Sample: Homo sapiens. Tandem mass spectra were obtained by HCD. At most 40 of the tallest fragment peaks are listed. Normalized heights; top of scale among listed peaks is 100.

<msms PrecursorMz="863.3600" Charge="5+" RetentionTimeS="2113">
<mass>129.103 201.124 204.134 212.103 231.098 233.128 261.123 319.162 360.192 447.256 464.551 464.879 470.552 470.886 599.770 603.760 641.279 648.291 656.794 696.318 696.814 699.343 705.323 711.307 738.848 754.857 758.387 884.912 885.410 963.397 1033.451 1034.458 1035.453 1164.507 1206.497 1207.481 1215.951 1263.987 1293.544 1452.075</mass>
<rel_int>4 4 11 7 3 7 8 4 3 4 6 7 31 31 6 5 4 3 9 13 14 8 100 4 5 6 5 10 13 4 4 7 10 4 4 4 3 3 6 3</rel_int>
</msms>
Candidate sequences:
1. GDTC(cam)DNNQDIDEDGHQNNLDNC(cam)PYVPNANQADHDKDGK - fairly confident, 90%
Modified residues: carbamidomethylation on C4 and carbamidomethylation on C22
Elemental formula: C170H254N56O73S2
Theoretical neutral mass: 4311.7326 Da
Precursor mass error: +7.2 ppm
Intensity explained: 76%
Bonds covered: 10 of 37
From protein: Thrombospondin-1 (THBS1, P07996)
Protein positions: 853-890
Taxon: Homo sapiens
Measured neutral mass: 4311.764 Da
Order not shown by the fragments: G1-C22, P23-Y24, A28-Q30, A31-D32, H33-D34, G37-K38
Identified fragments: y2 = 204.134, y3 = 319.162, y4 = 447.256, y6 = 699.343, y8 = 885.410, y11^2 = 599.770, y12^2 = 656.794, y13^2 = 705.323, y13^3 = 470.552, y14^2 = 754.857, y16^2 = 884.912, y1-H2O = 129.103, y12-NH3^2 = 648.291, y13-H2O^2 = 696.318, y13-NH3^2 = 696.814, int. PN = 212.103, int. PY-CO = 233.128, int. PY = 261.123, int. PYV = 360.192, y13^3+i = 470.886